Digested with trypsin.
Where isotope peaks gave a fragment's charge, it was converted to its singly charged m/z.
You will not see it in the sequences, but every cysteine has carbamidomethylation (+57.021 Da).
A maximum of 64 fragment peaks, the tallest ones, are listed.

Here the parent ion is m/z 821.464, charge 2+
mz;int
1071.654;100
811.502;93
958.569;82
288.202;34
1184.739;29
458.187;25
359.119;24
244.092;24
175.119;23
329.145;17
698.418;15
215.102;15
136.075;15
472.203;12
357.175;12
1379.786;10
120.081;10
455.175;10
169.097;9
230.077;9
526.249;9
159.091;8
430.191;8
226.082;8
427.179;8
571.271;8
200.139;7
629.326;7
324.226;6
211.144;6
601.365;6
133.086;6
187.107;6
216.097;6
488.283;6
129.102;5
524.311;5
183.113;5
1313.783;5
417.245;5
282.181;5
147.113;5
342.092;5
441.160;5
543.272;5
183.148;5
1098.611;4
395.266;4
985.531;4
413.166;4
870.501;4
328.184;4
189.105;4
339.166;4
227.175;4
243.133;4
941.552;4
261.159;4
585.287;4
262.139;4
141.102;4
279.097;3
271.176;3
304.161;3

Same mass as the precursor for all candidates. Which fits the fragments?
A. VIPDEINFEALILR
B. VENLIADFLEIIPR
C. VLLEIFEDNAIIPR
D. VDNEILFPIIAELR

(D)

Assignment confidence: 0.99
Ion assignments:
175.119	y1+
288.202	y2+
417.245	y3+
488.283	y4+
601.365	y5+
811.502	y7+
958.569	y8+
1071.654	y9+
1184.739	y10+
1313.783	y11+
215.102	b2+
329.145	b3+
458.187	b4+
571.271	b5+
271.176	y2-NH3+
941.552	y8-NH3+
441.160	b4-NH3+
187.107	a2+
430.191	a4+
543.272	a5+
183.148	int(PI-CO)
211.144	int(PI)
216.097	int(NE-CO)
226.082	int(NE-H2O)
227.175	int(IL)
230.077	int(DN)
243.133	int(EI)
244.092	int(NE)
261.159	int(LF)
324.226	int(PII)
339.166	int(NEI-H2O)
357.175	int(NEI)
359.119	int(DNE)
395.266	int(PIIA)
472.203	int(DNEI)
524.311	int(PIIAE)
120.081	imm(F)